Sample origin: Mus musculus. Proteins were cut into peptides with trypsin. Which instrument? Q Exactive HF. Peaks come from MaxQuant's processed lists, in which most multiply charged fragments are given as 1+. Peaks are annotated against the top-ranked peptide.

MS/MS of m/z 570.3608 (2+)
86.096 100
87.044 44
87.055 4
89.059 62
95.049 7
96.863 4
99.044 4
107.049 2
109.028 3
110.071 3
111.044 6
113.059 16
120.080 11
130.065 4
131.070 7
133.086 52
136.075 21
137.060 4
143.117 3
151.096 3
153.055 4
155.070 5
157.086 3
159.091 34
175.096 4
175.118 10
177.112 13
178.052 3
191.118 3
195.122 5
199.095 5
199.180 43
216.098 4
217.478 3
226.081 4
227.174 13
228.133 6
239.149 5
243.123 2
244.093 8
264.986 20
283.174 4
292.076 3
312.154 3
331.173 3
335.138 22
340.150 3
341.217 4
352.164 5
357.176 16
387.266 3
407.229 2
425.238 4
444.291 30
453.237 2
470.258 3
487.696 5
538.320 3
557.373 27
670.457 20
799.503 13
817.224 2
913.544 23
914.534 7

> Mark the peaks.
175.118: y1 | 387.266: y3 | 444.291: y4 | 557.373: y5 | 670.457: y6 | 799.503: y7 | 913.544: y8 | 227.174: b2 | 341.217: b3 | 470.258: b4 | 453.237: b4-NH3 | 199.180: a2 | 357.176: LNE internal | 86.096: imm L/I | 87.055: imm N

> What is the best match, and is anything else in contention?
1. ILNELIGLVR | almost certain

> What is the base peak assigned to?
The ion observed at m/z 86.096 is imm L/I. It represents the immonium ion of leucine or isoleucine.

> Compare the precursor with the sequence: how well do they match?
Error in ppm: -0.3 (calculated m/z 570.3610).